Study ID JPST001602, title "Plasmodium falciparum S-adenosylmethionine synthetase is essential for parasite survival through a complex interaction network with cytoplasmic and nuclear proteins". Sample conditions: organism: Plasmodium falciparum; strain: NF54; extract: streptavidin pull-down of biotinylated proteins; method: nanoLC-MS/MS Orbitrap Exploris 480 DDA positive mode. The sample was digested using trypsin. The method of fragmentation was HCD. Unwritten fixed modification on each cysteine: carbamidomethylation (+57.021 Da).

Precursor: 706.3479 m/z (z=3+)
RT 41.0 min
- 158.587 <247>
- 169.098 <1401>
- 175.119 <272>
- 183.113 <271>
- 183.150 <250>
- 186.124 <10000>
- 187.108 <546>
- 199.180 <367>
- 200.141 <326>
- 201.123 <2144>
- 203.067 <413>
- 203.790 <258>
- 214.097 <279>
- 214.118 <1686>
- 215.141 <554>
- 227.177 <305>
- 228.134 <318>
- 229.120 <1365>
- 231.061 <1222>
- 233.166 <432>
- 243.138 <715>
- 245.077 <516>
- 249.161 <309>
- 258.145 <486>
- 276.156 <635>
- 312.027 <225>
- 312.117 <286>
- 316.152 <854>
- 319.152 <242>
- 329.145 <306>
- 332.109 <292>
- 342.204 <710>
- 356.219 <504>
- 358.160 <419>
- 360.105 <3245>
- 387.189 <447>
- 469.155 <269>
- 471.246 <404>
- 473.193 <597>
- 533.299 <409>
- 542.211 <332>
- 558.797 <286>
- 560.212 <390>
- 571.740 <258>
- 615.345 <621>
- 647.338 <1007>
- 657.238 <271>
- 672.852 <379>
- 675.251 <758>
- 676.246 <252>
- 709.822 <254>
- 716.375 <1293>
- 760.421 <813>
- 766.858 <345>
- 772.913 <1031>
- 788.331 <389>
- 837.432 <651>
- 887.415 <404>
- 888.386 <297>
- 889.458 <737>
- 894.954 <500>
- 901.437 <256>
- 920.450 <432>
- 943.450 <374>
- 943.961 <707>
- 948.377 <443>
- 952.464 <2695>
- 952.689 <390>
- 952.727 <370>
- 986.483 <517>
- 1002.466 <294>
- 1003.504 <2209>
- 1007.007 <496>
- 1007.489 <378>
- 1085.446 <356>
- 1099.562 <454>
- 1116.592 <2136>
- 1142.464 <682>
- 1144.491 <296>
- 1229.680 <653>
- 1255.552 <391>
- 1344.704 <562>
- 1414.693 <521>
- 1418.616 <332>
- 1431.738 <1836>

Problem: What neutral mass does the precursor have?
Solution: The value is 2116.022 Da, the product of (m/z − 1.00728) and 3.

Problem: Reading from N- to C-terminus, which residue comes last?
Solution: Lysine, i.e. K.

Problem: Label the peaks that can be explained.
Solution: y2 at 276.156 | y4 at 533.299 | y5 at 647.338 | y6 at 760.421 | y7 at 889.458 | y8 at 1003.504 | y9 at 1116.592 | y9++ at 558.797 | y10 at 1229.680 | y10++ at 615.345 | y11 at 1344.704 | y11++ at 672.852 | y12 at 1431.738 | y12++ at 716.375 | y13++ at 772.913 | y14++ at 837.432 | y15++ at 894.954 | y16++ at 952.464 | b2 at 214.118 | b3 at 329.145 | y2-H2O at 258.145 | y3-H2O at 387.189 | y8-NH3 at 986.483 | y9-NH3 at 1099.562 | y12-NH3 at 1414.693 | y16-H2O++ at 943.450 | y16-NH3++ at 943.961 | b3-NH3 at 312.117 | a2 at 186.124 | int IS-H2O at 183.113 | int IL-CO at 199.180 | int LN-CO at 200.141 | int IS at 201.123 | int SD at 203.067 | int IL at 227.177 | int LN at 228.134 | int DI at 229.120 | int DD at 231.061 | int DE at 245.077 | int ISD at 316.152 | int DIL at 342.204 | int DEI at 358.160 | int DDE at 360.105 | int DDEI at 473.193

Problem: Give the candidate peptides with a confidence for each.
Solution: NVDDEISDILNEINKEEK (very high, 99%)

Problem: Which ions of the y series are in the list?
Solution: y2, y4, y5, y6, y7, y8, y9, y10, y11, y12, y13, y14, y15 and y16.